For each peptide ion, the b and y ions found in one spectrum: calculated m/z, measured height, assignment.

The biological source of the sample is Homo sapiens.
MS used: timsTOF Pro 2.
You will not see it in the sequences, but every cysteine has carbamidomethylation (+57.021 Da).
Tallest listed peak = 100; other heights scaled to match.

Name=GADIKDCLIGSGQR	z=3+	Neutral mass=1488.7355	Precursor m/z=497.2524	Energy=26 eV
# m/z (Th)  Height  Ion
244.093  89  b3
360.199  34  y3
380.668  49  b7^2
447.231  71  y4
485.272  16  b5
504.252  75  y5
567.290  33  y10^2
600.299  82  b6
617.337  54  y6
681.346  62  y12^2
730.421  100  y7
760.329  43  b7
873.413  51  b8
1005.478  43  y9

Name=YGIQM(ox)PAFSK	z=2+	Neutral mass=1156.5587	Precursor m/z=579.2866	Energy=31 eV
# m/z (Th)  Height  Ion
334.176  16  b3
381.213  17  y3
452.250  100  y4
549.303  33  y5
609.270  20  b5
696.339  42  y6
706.323  61  b6
777.360  17  b7
824.397  44  y7
924.428  89  b8
994.503  64  y9

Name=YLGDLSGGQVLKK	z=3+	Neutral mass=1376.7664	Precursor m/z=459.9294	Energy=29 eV
# m/z (Th)  Height  Ion
275.208  63  y2
277.155  43  b2
388.292  53  y3
408.751  58  y8^2
449.203  92  b4
465.293  82  y9^2
487.360  41  y4
607.859  66  y12^2
672.440  63  y6
729.462  100  y7
816.494  74  y8
929.578  39  y9

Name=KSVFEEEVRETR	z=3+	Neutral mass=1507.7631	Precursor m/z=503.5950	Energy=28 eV
# m/z (Th)  Height  Ion
276.167  31  y2
360.682  82  b6^2
395.214  26  y6^2
405.209  63  y3
425.203  19  b7^2
459.736  22  y7^2
462.271  15  b4
524.257  37  y8^2
561.310  76  y4
597.791  37  y9^2
617.309  34  b10^2
647.325  21  y10^2
660.379  38  y5
690.841  100  y11^2
720.356  31  b6
948.467  17  b8
1047.506  21  y8

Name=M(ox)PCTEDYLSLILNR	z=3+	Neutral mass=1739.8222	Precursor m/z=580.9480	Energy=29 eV
# m/z (Th)  Height  Ion
289.162  52  y2
402.246  80  y3
515.330  97  y4
628.414  72  y5
635.216  15  b5
715.446  100  y6
750.243  31  b6
913.307  48  b7

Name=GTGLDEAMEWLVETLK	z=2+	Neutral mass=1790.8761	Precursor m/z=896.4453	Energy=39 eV
# m/z (Th)  Height  Ion
216.098  48  b3
260.197  37  y2
329.182  6  b4
361.245  26  y3
444.209  37  b5
490.287  100  y4
573.251  41  b6
589.356  67  y5
644.289  30  b7
702.440  66  y6
775.329  18  b8
888.519  43  y7
904.372  29  b9
1017.562  63  y8
1090.451  26  b10
1148.602  59  y9
1203.535  33  b11
1219.639  53  y10
1302.604  30  b12
1348.682  52  y11
1463.709  20  y12
1532.694  13  b14
1576.793  19  y13
1633.814  20  y14

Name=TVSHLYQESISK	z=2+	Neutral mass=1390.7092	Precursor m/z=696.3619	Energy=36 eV
# m/z (Th)  Height  Ion
234.145  100  y2
347.229  43  y3
425.214  44  b4
434.261  37  y4
538.298  25  b5
563.304  20  y5
691.362  71  y6
701.362  47  b6
829.420  40  b7
854.425  25  y7
967.509  65  y8
1045.495  38  b9
1104.568  36  y9
1158.579  20  b10
1191.600  23  y10